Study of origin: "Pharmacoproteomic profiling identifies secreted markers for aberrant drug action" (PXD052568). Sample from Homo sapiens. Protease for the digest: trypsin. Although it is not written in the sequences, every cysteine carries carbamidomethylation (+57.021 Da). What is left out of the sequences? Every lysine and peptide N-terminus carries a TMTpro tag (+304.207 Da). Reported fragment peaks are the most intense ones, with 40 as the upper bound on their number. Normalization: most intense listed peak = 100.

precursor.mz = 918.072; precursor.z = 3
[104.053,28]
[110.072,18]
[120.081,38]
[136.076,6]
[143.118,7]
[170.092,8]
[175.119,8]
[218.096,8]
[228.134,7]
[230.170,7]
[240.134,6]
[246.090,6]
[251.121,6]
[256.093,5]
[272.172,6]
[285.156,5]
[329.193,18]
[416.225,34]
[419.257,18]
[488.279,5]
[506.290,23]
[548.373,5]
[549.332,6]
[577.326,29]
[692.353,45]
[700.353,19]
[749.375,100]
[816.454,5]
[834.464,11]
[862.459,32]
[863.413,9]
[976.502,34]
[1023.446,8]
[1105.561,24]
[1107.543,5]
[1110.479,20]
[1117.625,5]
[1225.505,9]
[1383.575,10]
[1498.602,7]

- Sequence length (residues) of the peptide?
  Number of residues: 22.

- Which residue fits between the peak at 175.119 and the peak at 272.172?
  Measured gap 97.053 versus residue mass 97.053: a match to proline (P).

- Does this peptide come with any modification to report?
  None.

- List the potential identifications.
  - NSADGLNMFDGTDSCYFHSGPR (prob. 0.99)

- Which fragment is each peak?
  imm(M) at 104.053, imm(H) at 110.072, imm(F) at 120.081, imm(Y) at 136.076, y(1) at 175.119, int(NM-CO) at 218.096, int(LN) at 228.134, int(NM) at 246.090, y(2) at 272.172, int(GLN) at 285.156, y(3) at 329.193, y(4) at 416.225, b(1) at 419.257, b(2)-H2O at 488.279, b(2) at 506.290, a(3) at 549.332, b(3) at 577.326, b(4) at 692.353, y(6) at 700.353, b(5) at 749.375, a(6) at 834.464, b(6) at 862.459, y(7) at 863.413, b(7) at 976.502, y(8) at 1023.446, b(8) at 1107.543, y(9) at 1110.479, y(10) at 1225.505, y(12) at 1383.575, y(13) at 1498.602

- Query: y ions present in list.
  y1, y2, y3, y4, y6, y7, y8, y9, y10, y12 and y13.

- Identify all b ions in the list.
  b1, b2, b3, b4, b5, b6, b7 and b8.

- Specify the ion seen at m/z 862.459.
  m/z 862.459 = b(6); the first 6 residues (NSADGL), charge 1+.